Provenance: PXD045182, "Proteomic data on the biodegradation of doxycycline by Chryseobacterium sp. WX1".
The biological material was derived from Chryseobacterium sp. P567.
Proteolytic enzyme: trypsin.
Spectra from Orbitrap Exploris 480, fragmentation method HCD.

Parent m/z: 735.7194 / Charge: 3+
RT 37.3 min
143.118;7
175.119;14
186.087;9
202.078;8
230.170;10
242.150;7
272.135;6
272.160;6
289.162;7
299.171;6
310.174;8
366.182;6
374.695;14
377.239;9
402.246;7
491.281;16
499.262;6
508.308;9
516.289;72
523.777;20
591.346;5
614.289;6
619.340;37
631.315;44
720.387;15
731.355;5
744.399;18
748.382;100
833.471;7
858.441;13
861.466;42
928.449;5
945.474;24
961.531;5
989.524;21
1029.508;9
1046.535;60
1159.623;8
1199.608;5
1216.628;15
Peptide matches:
1. [TMT6plex]-FNQELQGLTSNLN[Deamidated]NLNR 99%
Elemental formula: C91[13C]4H154N27[15N]O32
Theoretical neutral mass: 2204.1388 Da
Mass error: -1.1 ppm
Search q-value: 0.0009
Precursor neutral mass: 2204.136 Da
Stretches of unproven order: G7-L8
What each peak is:
- y1, 175.119
- y2, 289.162
- y3, 402.246
- y4, 516.289
- y5, 631.315
- y6, 744.399
- y7, 858.441
- y8, 945.474
- y11, 1216.628
- b1, 377.239
- b2, 491.281
- b3, 619.340
- b4, 748.382
- b5, 861.466
- b6, 989.524
- b8, 1159.623
- y2-NH3, 272.135
- y4-NH3, 499.262
- y5-NH3, 614.289
- y8-NH3, 928.449
- y11-NH3, 1199.608
- y13-H2O++, 720.387
- b4-NH3, 731.355
- a3, 591.346
- a5, 833.471
- a6, 961.531
- internal-QG, 186.087
- internal-LQ, 242.150
- internal-GLT, 272.160
- internal-LQG, 299.171
- tag ion, 230.170